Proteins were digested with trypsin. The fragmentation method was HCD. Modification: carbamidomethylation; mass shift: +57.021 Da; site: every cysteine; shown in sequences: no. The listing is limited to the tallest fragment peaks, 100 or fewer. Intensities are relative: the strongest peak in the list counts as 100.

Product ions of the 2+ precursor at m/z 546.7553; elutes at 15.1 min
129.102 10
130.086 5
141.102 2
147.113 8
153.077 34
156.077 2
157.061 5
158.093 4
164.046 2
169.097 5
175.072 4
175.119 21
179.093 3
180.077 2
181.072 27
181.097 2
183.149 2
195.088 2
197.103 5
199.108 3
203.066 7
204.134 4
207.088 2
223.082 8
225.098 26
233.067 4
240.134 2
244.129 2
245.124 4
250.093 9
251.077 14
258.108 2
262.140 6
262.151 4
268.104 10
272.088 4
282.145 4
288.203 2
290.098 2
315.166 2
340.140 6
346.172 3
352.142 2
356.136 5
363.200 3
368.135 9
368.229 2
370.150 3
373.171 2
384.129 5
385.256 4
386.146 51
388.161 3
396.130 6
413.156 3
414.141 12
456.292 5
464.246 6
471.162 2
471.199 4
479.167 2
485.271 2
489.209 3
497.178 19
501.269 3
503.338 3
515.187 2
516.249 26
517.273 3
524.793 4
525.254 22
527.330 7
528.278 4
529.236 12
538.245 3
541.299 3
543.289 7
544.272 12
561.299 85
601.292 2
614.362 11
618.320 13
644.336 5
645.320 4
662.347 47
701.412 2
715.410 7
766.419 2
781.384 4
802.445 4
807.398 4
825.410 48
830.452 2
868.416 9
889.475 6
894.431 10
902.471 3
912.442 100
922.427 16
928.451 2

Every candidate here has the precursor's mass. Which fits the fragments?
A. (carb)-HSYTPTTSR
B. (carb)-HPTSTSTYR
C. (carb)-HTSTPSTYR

A. Ion matches (b and y): 10 for A, 3 for B and 3 for C.

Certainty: 0.99
Peak identities: 175.119 -> y1, 262.151 -> y2, 363.200 -> y3, 464.246 -> y4, 561.299 -> y5, 662.347 -> y6, 825.410 -> y7, 912.442 -> y8, 181.072 -> b1, 268.104 -> b2, 158.093 -> y1-NH3, 245.124 -> y2-NH3, 346.172 -> y3-NH3, 543.289 -> y5-H2O, 544.272 -> y5-NH3, 644.336 -> y6-H2O, 645.320 -> y6-NH3, 807.398 -> y7-H2O, 894.431 -> y8-H2O, 250.093 -> b2-H2O, 413.156 -> b3-H2O, 153.077 -> a1, 538.245 -> prec-NH3(2+), 181.097 -> internal TP-H2O, 199.108 -> internal TP